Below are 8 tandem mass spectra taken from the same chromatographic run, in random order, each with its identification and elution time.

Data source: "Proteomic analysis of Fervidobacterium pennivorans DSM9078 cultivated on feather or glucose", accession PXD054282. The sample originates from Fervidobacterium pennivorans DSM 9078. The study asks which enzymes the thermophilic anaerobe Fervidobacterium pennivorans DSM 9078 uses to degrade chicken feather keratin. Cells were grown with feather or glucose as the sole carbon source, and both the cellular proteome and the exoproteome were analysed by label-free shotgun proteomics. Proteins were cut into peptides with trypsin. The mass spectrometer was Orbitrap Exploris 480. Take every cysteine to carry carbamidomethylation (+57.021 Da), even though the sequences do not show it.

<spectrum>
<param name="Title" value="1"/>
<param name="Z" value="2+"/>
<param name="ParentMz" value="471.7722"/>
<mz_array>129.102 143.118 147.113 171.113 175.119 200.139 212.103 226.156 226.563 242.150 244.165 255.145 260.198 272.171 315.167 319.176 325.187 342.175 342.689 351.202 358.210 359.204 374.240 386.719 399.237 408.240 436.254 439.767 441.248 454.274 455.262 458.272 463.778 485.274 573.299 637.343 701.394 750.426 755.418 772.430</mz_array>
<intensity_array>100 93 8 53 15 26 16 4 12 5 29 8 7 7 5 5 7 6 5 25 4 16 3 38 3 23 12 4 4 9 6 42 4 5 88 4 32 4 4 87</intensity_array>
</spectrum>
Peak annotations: 175.119 = y1 +R | 272.171 = y2 +P | 359.204 = y3 +S | 458.272 = y4 +V | 573.299 = y5 +D | 701.394 = y6 +K | 351.202 = y6++ | 772.430 = y7 +A | 386.719 = y7++ | 436.254 = y8++ +V | 171.113 = b2 +AV | 242.150 = b3 +A | 485.274 = b5 +KD | 255.145 = y2-NH3 | 342.175 = y3-NH3 | 441.248 = y4-NH3 | 342.689 = y6-NH3++ | 143.118 = a2 | 200.139 = int AK | 315.167 = int AKD
Suggested sequence: AVAKDVSPR (confidence 99%)
RT (min): 13.9

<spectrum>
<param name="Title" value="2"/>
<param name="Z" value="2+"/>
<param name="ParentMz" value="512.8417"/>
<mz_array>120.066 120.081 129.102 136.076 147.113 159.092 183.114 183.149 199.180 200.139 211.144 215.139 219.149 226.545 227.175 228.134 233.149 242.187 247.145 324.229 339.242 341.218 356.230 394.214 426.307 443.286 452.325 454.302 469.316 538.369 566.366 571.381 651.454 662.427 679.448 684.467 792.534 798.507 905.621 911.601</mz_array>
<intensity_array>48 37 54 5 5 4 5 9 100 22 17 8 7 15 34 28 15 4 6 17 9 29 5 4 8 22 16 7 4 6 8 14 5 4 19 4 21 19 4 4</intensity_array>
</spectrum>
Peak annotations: 120.066 = y1 +T | 233.149 = y2 +L | 443.286 = y4 +PI | 571.381 = y5 +K | 684.467 = y6 +I | 798.507 = y7 +N | 227.175 = b2 +LL | 341.218 = b3 +N | 454.302 = b4 +I | 679.448 = b6 +KP | 792.534 = b7 +I | 905.621 = b8 +L | 215.139 = y2-H2O | 662.427 = b6-NH3 | 199.180 = a2 | 426.307 = a4 | 651.454 = a6 | 183.149 = int PI-CO | 200.139 = int LN-CO | 211.144 = int PI | 228.134 = int LN | 242.187 = int IK | 324.229 = int PIL | 339.242 = int IKP | 356.230 = int NIK | 452.325 = int IKPI | 469.316 = int LNIK
Suggested sequence: LLNIKPILT (confidence 99%)
RT (min): 73.8

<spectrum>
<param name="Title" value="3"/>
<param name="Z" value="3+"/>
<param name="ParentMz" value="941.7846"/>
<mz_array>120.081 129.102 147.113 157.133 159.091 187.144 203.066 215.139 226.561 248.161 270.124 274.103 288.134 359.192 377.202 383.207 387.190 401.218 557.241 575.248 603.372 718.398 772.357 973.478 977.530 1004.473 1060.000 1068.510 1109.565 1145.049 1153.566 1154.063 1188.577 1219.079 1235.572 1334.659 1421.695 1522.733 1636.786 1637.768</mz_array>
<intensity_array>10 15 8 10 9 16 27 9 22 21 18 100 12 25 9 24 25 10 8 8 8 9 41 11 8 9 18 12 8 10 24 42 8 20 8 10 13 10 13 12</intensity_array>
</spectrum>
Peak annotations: 147.113 = y1 +K | 248.161 = y2 +T | 377.202 = y3 +E | 603.372 = y5 +LL | 718.398 = y6 +D | 977.530 = y8 +MK | 1334.659 = y11 +NNE | 1421.695 = y12 +S | 1522.733 = y13 +T | 1636.786 = y14 +N | 1004.473 = y17++ +EEL | 1068.510 = y18++ +Q | 1153.566 = y20++ +GI | 1219.079 = y21++ +M | 203.066 = b2 +SD | 274.103 = b3 +A | 387.190 = b4 +I | 575.248 = b6 +MG | 129.102 = y1-H2O | 359.192 = y3-H2O | 1060.000 = y18-NH3++ | 1145.049 = y20-NH3++ | 557.241 = b6-H2O | 1154.063 = y20++ M+1
Suggested sequence: SDAIMGIQEELNTSNNEMKDLLETK (confidence 99%)
RT (min): 95.3

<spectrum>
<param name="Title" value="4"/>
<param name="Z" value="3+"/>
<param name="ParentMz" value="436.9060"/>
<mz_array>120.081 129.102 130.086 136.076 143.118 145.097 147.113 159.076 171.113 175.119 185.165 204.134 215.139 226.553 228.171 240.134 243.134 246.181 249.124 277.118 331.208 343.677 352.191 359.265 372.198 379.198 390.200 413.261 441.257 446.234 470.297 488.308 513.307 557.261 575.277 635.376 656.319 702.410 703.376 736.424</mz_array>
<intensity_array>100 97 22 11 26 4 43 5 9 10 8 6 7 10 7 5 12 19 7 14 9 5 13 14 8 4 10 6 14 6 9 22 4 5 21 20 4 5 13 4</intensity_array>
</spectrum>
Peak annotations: 147.113 = y1 +K | 246.181 = y2 +V | 359.265 = y3 +L | 488.308 = y4 +E | 635.376 = y5 +F | 736.424 = y6 +T | 228.171 = b2 +VK | 129.102 = y1-H2O | 130.086 = y1-NH3 | 470.297 = y4-H2O | 656.319 = b6-H2O | 215.139 = int EL-CO | 243.134 = int EL | 249.124 = int TF | 277.118 = int FE | 390.200 = int FEL | 120.081 = immonium F
Suggested sequence: VKEESTFELVK (confidence 99%)
RT (min): 38.4

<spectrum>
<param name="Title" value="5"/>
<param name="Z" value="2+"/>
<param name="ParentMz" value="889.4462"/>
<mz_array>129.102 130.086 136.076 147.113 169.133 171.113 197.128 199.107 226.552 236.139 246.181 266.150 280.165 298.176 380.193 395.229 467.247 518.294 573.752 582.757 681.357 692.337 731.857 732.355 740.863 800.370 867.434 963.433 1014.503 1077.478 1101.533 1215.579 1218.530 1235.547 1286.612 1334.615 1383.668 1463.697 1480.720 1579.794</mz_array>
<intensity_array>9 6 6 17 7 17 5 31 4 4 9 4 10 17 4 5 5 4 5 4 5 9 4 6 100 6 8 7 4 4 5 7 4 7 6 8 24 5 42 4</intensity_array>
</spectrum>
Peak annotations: 147.113 = y1 +K | 246.181 = y2 +V | 518.294 = y5 +NSA | 681.357 = y6 +Y | 867.434 = y7 +W | 1014.503 = y8 +F | 1101.533 = y9 +S | 1215.579 = y10 +N | 1286.612 = y11 +A | 1383.668 = y12 +P | 692.337 = y12++ | 1480.720 = y13 +P | 740.863 = y13++ | 1579.794 = y14 +V | 199.107 = b2 +TP | 298.176 = b3 +V | 395.229 = b4 +P | 129.102 = y1-H2O | 130.086 = y1-NH3 | 1463.697 = y13-NH3 | 731.857 = y13-H2O++ | 732.355 = y13-NH3++ | 280.165 = b3-H2O | 171.113 = a2 | 169.133 = int PV-CO | 197.128 = int PV | 266.150 = int PPA | 380.193 = int PPAN | 136.076 = immonium Y
Suggested sequence: TPVPPANSFWYNSAVK (confidence 99%)
RT (min): 91.3

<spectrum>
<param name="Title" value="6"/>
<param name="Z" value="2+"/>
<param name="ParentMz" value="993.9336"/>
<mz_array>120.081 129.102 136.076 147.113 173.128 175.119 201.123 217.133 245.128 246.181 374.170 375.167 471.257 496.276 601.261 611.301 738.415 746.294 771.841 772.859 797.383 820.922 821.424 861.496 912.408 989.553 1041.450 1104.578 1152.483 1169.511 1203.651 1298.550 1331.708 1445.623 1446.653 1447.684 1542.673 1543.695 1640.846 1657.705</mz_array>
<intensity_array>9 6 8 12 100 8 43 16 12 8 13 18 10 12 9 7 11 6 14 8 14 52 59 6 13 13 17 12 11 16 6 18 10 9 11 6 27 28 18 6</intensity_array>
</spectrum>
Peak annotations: 147.113 = y1 +K | 246.181 = y2 +V | 496.276 = y4 +SY | 611.301 = y5 +D | 797.383 = y6 +W | 912.408 = y7 +D | 1041.450 = y8 +E | 1169.511 = y9 +Q | 1298.550 = y10 +E | 1445.623 = y11 +F | 1542.673 = y12 +P | 771.841 = y12++ | 1657.705 = y13 +D | 201.123 = b2 +SI | 129.102 = y1-H2O | 1152.483 = y9-NH3 | 173.128 = a2 | 217.133 = int PF-CO | 245.128 = int PF | 374.170 = int PFE | 746.294 = int PFEQED | 120.081 = immonium F | 136.076 = immonium Y
Suggested sequence: SIEDPFEQEDWDSYVK (confidence 99%)
RT (min): 88.9

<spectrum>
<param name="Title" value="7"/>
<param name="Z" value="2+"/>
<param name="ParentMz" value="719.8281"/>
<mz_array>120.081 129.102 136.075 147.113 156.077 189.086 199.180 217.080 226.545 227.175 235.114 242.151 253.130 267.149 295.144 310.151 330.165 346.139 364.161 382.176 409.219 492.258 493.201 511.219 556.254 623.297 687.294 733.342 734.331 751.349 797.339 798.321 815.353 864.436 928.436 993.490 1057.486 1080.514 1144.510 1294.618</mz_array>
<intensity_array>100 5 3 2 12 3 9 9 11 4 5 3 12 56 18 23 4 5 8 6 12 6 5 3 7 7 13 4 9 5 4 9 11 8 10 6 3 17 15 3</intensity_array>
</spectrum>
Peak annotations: 156.077 = y1 +H | 253.130 = y2 +P | 310.151 = y3 +G | 409.219 = y4 +V | 556.254 = y5 +M[Oxidation] | 687.294 = y6 +M | 815.353 = y7 +Q | 928.436 = y8 +I | 1057.486 = y9 +E | 1144.510 = y10 +S | 295.144 = b2 +FF | 382.176 = b3 +S | 511.219 = b4 +E | 492.258 = y5-CH4SO | 623.297 = y6-CH4SO | 798.321 = y7-NH3 | 864.436 = y8-CH4SO | 1080.514 = y10-CH4SO | 267.149 = a2 | 189.086 = int SE-CO | 217.080 = int SE | 242.151 = int IQ | 330.165 = int SEI | 120.081 = immonium F
Suggested sequence: FFSEIQMM[Oxidation]VGPH (confidence 95%)
RT (min): 73.9

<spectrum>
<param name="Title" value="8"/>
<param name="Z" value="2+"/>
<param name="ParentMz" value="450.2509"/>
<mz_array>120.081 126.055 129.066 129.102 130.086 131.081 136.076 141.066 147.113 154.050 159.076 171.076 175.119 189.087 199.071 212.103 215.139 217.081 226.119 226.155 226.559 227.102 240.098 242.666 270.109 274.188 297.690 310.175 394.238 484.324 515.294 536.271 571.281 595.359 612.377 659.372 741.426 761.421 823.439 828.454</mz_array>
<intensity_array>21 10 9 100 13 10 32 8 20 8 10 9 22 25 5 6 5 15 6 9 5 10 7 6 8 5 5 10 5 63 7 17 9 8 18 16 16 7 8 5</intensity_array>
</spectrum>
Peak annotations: 175.119 = y1 +R | 274.188 = y2 +V | 484.324 = y4 +PL | 242.666 = y4++ | 612.377 = y5 +Q | 741.426 = y6 +E | 828.454 = y7 +S | 159.076 = b2 +AS | 595.359 = y5-NH3 | 141.066 = b2-H2O | 270.109 = b3-H2O | 131.081 = a2
Suggested sequence: ASEQPLVR (confidence 99%)
RT (min): 22.0